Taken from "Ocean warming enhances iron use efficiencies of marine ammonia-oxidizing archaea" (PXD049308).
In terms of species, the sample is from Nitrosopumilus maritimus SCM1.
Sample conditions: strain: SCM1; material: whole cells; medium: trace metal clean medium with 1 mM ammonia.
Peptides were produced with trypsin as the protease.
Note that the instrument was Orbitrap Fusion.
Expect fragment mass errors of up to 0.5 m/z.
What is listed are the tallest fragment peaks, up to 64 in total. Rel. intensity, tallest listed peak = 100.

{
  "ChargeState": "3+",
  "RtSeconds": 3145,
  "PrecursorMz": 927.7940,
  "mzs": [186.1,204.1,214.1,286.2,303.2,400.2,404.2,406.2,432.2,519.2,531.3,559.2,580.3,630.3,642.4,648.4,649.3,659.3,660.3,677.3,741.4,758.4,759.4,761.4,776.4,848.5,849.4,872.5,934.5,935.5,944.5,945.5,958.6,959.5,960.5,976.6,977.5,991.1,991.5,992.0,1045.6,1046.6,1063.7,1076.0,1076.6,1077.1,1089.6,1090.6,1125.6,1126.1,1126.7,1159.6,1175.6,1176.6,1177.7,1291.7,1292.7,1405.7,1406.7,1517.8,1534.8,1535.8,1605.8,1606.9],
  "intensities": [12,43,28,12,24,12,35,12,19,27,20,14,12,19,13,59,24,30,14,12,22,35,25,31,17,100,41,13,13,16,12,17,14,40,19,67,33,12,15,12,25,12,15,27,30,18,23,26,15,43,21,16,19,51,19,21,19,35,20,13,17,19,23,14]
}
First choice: VNYQATVWTLAENDSLQSIEDTVGK
How sure: firm, 99%
PTMs: none
Molecular formula: C121H189N31O44
Calculated mass: 2780.3505 Da
Mass error: +3.5 ppm
Cleavages seen: 16 of 24
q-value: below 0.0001
Protein's organism: Nitrosopumilus maritimus
Observed mass: 2780.360 Da
Order taken from the database: V1-N2, Y3-T6, W8-T9, L10-A11, D14-S15, G24-K25
Fragment annotation: 186.1 is a2 or y2-H2O, 204.1 is y2, 214.1 is b2, 286.2 is y3-NH3, 303.2 is y3, 404.2 is y4, 519.2 is y5, 559.2 is b5-NH3, 630.3 is y6-H2O, 648.4 is y6, 659.3 is b6-H2O, 677.3 is b6, 758.4 is b7-H2O, 761.4 is y7, 776.4 is b7, 848.5 is y8, 849.4 is y8 iso1, 934.5 is a8, 944.5 is b8-H2O, 945.5 is b8-NH3, 958.6 is b17-H2O(2+) or y9-H2O, 959.5 is y9-NH3, 960.5 is y9-NH3 iso1, 976.6 is y9, 977.5 is y9 iso1, 1045.6 is b9-H2O, 1046.6 is b9-H2O iso1, 1063.7 is b9, 1089.6 is y10, 1159.6 is b10-NH3 or y11-NH3, 1176.6 is y11 or b10, 1291.7 is y12, 1292.7 is y12 iso1, 1405.7 is y13, 1406.7 is y13 iso1, 1534.8 is y14, 1535.8 is y14 iso1, 1605.8 is y15 or b14